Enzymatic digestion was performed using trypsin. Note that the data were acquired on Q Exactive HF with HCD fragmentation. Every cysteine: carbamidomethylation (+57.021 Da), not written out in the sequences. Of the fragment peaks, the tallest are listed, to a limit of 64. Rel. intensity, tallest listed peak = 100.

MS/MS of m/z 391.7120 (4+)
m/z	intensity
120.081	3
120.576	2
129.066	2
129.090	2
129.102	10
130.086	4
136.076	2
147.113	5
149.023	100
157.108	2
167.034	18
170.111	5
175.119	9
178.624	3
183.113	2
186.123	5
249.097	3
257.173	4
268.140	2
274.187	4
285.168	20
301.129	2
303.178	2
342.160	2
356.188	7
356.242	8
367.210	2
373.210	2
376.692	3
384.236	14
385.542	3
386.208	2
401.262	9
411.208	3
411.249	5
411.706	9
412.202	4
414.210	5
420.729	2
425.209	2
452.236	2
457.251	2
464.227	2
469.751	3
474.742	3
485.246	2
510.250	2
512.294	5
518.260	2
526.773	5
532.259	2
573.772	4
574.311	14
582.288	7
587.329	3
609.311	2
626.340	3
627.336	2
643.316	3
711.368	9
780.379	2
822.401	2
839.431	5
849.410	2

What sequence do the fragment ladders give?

A neutral mass of 1562.819 Da follows from the precursor at m/z 391.7120 with charge 4+.

We read the y series from the C-terminus, starting from water plus a proton (19.018):
y1 175.119: +156.101 = R
y2 274.187: +99.068 = V
y3 411.249: +137.062 = H
y4 574.311: +163.062 = Y
y5 711.368: +137.057 = H
y6 839.431: +128.063 = Q
MH+ - last y ion: 724.40 = residues not identified by this step

The b series is read from the N-terminus and starts from a proton (1.007):
b2 285.168: +284.161 = a gap (could be Q + R, in either order)
b3 384.236: +99.068 = V
b4 512.294: +128.058 = Q
b5 626.340: +114.046 = N

Between the cleavages of b 626.340 and y 839.431, by the precursor mass: 99.06 = V

Reading, N- to C-terminus: {284.161}VQNVQHYHVR (unresolved stretches are given as masses).

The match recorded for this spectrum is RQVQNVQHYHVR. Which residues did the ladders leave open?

- RQ: calculated 284.160, observed 284.161
Total: 1562.818 Da calculated, 1562.819 Da from the precursor.

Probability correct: 99%
Annotation: {"136.076": "imm Y", "157.108": "y1-18", "175.119": "y1", "257.173": "a2", "268.140": "b2-17", "274.187": "y2", "285.168": "b2", "356.188": "y5(2+)", "356.242": "a3", "367.210": "b3-17", "384.236": "b3", "411.249": "y3", "411.706": "y6-17(2+)", "469.751": "y7(2+)", "512.294": "b4", "518.260": "y8-17(2+)", "526.773": "y8(2+)", "574.311": "y4", "582.288": "y9-17(2+)", "609.311": "b5-17", "626.340": "b5", "711.368": "y5", "822.401": "y6-17", "839.431": "y6"}